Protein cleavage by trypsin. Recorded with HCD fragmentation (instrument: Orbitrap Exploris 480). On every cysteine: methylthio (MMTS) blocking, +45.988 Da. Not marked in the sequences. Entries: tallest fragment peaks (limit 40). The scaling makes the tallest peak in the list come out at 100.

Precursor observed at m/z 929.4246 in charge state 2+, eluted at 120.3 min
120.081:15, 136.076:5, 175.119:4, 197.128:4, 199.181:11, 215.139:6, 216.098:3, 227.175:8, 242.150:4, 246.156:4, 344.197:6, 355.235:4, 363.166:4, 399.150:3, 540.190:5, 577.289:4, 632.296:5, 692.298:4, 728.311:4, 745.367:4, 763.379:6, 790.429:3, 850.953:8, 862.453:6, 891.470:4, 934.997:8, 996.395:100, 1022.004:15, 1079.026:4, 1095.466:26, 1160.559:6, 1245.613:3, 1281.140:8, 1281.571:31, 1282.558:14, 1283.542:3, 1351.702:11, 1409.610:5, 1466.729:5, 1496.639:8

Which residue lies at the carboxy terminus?
R, that is, arginine.

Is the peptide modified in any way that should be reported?
No, there is none to report.

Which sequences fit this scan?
{"ITFSQWVPLMDESCR": "very strong, 99%"}

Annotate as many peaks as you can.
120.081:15 immonium F, 136.076:5 ?, 175.119:4 y1, 197.128:4 b2-H2O, 199.181:11 ?, 215.139:6 b2, 216.098:3 internal SQ, 227.175:8 ?, 242.150:4 ?, 246.156:4 ?, 344.197:6 b3-H2O, 355.235:4 ?, 363.166:4 internal FSQ, 399.150:3 ?, 540.190:5 y4, 577.289:4 ?, 632.296:5 ?, 692.298:4 ?, 728.311:4 ?, 745.367:4 b6-H2O, 763.379:6 b6, 790.429:3 ?, 850.953:8 ?, 862.453:6 b7, 891.470:4 ?, 934.997:8 ?, 996.395:100 y8, 1022.004:15 ?, 1079.026:4 ?, 1095.466:26 y9, 1160.559:6 ?, 1245.613:3 ?, 1281.140:8 ?, 1281.571:31 ?, 1282.558:14 ?, 1283.542:3 ?, 1351.702:11 ?, 1409.610:5 y11, 1466.729:5 ?, 1496.639:8 y12